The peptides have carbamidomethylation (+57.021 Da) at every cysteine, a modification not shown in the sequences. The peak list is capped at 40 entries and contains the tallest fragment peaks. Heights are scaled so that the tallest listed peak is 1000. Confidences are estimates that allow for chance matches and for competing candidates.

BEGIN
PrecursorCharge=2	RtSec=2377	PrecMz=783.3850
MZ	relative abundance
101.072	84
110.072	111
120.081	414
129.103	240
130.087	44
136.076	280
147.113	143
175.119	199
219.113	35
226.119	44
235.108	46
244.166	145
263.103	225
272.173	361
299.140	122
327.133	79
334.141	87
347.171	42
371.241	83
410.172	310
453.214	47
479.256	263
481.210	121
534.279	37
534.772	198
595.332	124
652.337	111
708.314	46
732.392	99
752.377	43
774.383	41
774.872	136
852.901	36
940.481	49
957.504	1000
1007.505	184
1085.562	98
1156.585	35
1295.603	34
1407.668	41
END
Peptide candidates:
#1 FDFAQPQHSHVPR - secure
Molecular formula: C71H100N22O19; Bond coverage: 9 of 12; Protein: GPI ethanolamine phosphate transferase 3, catalytic subunit (PIGO, Q8TEQ8); Taxon: Homo sapiens; Precursor neutral mass: 1564.755 Da; Stretches of unproven order: F1-D2, P6-Q7, S9-H10
Fragment ions:
| m/z | ion |
|---|---|
| 101.07 | immonium Q |
| 110.07 | immonium H |
| 120.08 | immonium F |
| 175.12 | y1 |
| 219.11 | internal FA |
| 226.12 | internal QP |
| 235.11 | a2 |
| 263.10 | b2 |
| 272.17 | y2 |
| 334.14 | internal DFA |
| 347.17 | internal FAQ |
| 371.24 | y3 |
| 410.17 | b3 |
| 453.21 | a4 |
| 479.26 | y8++ |
| 481.21 | b4 |
| 534.28 | y9-H2O++ |
| 534.77 | y9-NH3++ |
| 595.33 | y5 |
| 652.34 | y11++ |
| 732.39 | y6 |
| 774.38 | precursor-H2O++ |
| 774.87 | precursor-NH3++ |
| 940.48 | y8-NH3 |
| 957.50 | y8 |
| 1085.56 | y9 |

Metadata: Material from Homo sapiens was analysed. Conditions of this sample: material: bladder tissue; method: LC-MS/MS, Q Exactive HF. The protease here was trypsin. The experiment used HCD for fragmentation.